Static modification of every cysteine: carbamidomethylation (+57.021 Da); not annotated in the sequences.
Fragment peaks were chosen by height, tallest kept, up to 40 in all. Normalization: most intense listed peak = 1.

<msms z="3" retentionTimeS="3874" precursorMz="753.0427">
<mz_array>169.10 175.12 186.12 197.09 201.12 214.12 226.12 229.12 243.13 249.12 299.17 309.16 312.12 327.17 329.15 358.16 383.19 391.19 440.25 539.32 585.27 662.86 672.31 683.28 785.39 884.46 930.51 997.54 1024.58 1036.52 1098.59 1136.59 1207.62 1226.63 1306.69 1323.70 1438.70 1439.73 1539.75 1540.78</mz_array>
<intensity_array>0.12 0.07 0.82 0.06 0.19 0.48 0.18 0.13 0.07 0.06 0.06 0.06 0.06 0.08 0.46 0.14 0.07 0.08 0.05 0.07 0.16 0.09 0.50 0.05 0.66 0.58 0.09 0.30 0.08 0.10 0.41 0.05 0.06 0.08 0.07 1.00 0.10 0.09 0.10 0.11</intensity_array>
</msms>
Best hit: NVDIEFTDPQTLVISGHSER (confidence 0.99)
Elemental formula: C97H153N27O35; Calculated monoisotopic mass: 2256.1022 Da; Intensity explained: 84%; Bonds covered: 11 of 19; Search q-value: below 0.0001; Protein match: SHSP domain-containing protein (SMACR_09240, A0A8S8ZPG0); Residues: 84-103; Protein's organism: Sordaria macrospora; Observed mass: 2256.106 Da; Residues whose order the peaks leave open: N1-V2, I4-D8, P9-Q10, G16-H17, S18-E19
Ions assigned:
y1+ 175.12
a2+ 186.12
b2-NH3+ 197.09
int. IS 201.12
b2+ 214.12
int. PQ 226.12
int. DI 229.12
int. IE 243.13
int. FT 249.12
int. PQT-H2O 309.16
b3-NH3+ 312.12
int. PQT 327.17
b3+ 329.15
int. DIE 358.16
y3+ 391.19
int. PQTL 440.25
int. PQTLV 539.32
y5+ 585.27
y6+ 672.31
y7+ 785.39
y8+ 884.46
y9+ 997.54
y10+ 1098.59
y12-NH3+ 1306.69
y12+ 1323.70

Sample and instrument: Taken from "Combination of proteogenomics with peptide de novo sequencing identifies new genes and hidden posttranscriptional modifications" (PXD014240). The origin of the sample is Sordaria macrospora. Proteins were digested with trypsin.